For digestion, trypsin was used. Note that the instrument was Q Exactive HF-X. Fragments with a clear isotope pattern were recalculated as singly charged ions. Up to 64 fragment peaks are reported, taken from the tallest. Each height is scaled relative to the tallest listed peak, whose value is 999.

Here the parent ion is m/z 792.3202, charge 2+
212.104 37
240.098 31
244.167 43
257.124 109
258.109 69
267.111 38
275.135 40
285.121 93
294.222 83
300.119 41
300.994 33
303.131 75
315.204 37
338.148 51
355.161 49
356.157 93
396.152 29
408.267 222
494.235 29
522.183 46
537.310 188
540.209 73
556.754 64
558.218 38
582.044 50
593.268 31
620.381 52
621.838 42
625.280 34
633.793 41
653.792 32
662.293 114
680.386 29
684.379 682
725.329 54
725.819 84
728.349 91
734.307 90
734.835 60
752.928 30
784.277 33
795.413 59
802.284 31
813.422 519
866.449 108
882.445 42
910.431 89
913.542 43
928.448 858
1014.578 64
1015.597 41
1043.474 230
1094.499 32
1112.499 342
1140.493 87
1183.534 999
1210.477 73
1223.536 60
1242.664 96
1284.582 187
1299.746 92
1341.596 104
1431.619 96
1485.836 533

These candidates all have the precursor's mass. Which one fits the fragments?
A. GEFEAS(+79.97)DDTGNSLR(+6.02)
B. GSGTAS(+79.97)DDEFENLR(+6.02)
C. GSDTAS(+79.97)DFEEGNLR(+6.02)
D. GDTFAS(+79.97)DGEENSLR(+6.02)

Option: B; peptide: GSGTAS(+79.97)DDEFENLR(+6.02). Matched b and y ions per candidate: 1 for A, 9 for B, 2 for C and 1 for D.

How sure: high
Peak assignments: 294.222 = y2, 408.267 = y3, 537.310 = y4, 684.379 = y5, 813.422 = y6, 928.448 = y7, 1043.474 = y8, 1210.477 = y9, 303.131 = b4, 795.413 = y6-H2O, 910.431 = y7-H2O, 1112.499 = y9-H3PO4, 556.754 = y9-H3PO4++, 1183.534 = y10-H3PO4, 1284.582 = y11-H3PO4, 1341.596 = y12-H3PO4, 285.121 = b4-H2O, 356.157 = b5-H2O, 558.218 = b7-H3PO4, 802.284 = b9-H3PO4, 275.135 = a4